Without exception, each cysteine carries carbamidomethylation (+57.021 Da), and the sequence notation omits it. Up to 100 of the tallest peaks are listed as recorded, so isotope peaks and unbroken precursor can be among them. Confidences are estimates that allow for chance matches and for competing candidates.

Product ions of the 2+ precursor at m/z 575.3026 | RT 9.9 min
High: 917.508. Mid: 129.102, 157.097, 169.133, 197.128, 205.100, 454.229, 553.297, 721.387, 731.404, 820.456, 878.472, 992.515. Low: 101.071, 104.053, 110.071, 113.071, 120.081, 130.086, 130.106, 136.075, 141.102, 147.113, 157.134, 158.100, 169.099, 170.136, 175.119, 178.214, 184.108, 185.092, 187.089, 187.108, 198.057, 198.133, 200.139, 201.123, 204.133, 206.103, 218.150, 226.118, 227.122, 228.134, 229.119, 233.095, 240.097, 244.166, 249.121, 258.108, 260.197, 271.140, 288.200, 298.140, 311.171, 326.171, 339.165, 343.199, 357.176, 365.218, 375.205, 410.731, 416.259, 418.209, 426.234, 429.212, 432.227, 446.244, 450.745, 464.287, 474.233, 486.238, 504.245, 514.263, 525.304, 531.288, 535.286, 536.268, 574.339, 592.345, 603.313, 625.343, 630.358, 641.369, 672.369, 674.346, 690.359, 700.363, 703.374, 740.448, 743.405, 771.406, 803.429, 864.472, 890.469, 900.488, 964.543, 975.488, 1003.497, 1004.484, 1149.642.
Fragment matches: y_1+ at 147.113; y_2+ at 218.150; y_3+ at 365.218; y_4+ at 464.287; y_5+ at 592.345; y_6+ at 721.387; y_7+ at 820.456; y_7++ at 410.731; y_8+ at 917.508; b_2+ at 233.095; b_4+ at 429.212; b_9+ at 1003.497; y_1-H2O+ at 129.102; y_1-NH3+ at 130.086; y_2-H2O+ at 200.139; y_2-NH3+ at 201.123; y_6-H2O+ at 703.374; y_7-NH3+ at 803.429; y_8-NH3+ at 900.488; y_8-NH3++ at 450.745; a_2+ at 205.100; int. PV-CO at 169.133; int. PV at 197.128; int. QV at 228.134; int. VE at 229.119; int. EQ-H2O at 240.097; int. EQ at 258.108; int. PVE at 326.171; int. VEQ-H2O at 339.165; int. VEQ at 357.176; int. QVF at 375.205; int. PVEQ at 454.229; int. EQVF at 504.245; int. PVEQV at 553.297; int. PVEQVF at 700.363; immonium Q at 101.071; immonium M at 104.053; immonium F at 120.081; y_1-H2O+ isotope at 130.106; int. PV-CO isotope at 170.136; int. PV isotope at 198.133; a_2+ isotope at 206.103
Interpretation: TMPVEQVFAK - 99%
Error: +0.6 ppm
Backbone bonds with an ion: 8 of 9
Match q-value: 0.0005
Order not shown by the fragments: T1-M2

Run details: The protease used was trypsin. Instrument: Orbitrap Fusion Lumos.